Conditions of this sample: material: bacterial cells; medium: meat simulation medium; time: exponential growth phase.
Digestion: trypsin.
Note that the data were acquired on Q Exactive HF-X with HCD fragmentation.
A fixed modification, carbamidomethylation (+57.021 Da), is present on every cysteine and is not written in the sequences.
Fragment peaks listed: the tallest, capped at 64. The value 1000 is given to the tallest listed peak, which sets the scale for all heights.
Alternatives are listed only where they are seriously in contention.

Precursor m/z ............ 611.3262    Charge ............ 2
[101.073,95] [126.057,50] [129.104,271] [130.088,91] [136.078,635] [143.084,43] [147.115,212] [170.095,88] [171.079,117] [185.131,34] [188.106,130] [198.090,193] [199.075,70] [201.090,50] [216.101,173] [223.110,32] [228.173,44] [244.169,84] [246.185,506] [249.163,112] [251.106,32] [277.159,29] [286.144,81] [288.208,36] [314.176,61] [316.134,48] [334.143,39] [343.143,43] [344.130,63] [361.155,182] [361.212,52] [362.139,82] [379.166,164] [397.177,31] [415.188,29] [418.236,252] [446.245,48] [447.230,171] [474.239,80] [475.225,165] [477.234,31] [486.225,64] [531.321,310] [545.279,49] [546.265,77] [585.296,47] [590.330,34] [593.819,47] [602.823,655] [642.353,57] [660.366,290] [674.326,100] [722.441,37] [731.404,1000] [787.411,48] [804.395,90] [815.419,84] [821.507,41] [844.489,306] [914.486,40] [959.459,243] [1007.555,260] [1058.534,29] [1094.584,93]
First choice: MVM(+15.99)LAEIGDVK
Confidence in the match: low
Competing matches: M(+15.99)VMLAEIGDVK (low)
Same sequence; the site is what is uncertain.
Ion assignments (best match):
* 129.104 = y1-H2O
* 130.088 = y1-NH3
* 147.115 = y1
* 228.173 = y2-H2O
* 246.185 = y2
* 286.144 = internal IGD
* 314.176 = internal LAE
* 361.212 = y3
* 415.188 = internal EIGD
* 418.236 = y4
* 531.321 = y5
* 642.353 = y6-H2O
* 660.366 = y6
* 731.404 = y7
* 844.489 = y8